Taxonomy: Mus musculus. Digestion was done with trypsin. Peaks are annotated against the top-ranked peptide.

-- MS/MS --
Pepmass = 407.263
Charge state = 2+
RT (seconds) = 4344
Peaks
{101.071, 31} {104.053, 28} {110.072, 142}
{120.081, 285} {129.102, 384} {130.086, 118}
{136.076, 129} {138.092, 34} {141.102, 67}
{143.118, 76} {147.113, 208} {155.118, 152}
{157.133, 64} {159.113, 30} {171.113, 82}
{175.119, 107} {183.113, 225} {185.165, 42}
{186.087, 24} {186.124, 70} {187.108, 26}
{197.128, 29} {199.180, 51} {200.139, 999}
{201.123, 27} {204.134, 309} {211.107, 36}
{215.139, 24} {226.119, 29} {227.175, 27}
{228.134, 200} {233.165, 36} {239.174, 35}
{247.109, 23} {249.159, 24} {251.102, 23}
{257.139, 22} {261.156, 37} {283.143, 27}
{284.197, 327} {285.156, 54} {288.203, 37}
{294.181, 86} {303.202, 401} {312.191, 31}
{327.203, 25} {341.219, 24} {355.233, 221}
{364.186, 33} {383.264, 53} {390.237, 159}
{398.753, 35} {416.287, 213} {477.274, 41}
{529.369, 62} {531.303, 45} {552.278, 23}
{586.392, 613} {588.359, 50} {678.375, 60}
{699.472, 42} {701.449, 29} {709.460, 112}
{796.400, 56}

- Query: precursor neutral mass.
  Evaluating 2 × (m/z − 1.00728) gives 812.511 Da.

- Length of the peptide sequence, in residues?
  It contains 8 residues.

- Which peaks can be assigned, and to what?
  y1-H2O+ 129.102, y1-NH3+ 130.086, int. LG-CO 143.118, y1+ 147.113, int. LG 171.113, y2-H2O+ 186.124, y2-NH3+ 187.108, int. II-CO 199.180, a2+ 200.139, y2+ 204.134, b2-NH3+ 211.107, int. II 227.175, b2+ 228.134, int. LGI 284.197, b3+ 285.156, y3+ 303.202, int. GIIV 383.264, precursor-NH3++ 398.753, y4+ 416.287, y5+ 529.369, y6+ 586.392, y7+ 699.472

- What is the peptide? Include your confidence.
  NLGIIVGK
Confidence: high
Also possible: n/a

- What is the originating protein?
  Nuclear antigen Sp100 (Sp100, Q8C405), residues 555 to 562.

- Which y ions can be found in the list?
  y1, y2, y3, y4, y5, y6 and y7.

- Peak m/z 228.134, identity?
  You are looking at b2+ at m/z 228.134, which corresponds to the first 2 residues (NL), charge 1+.

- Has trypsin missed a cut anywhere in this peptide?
  No missed cleavages.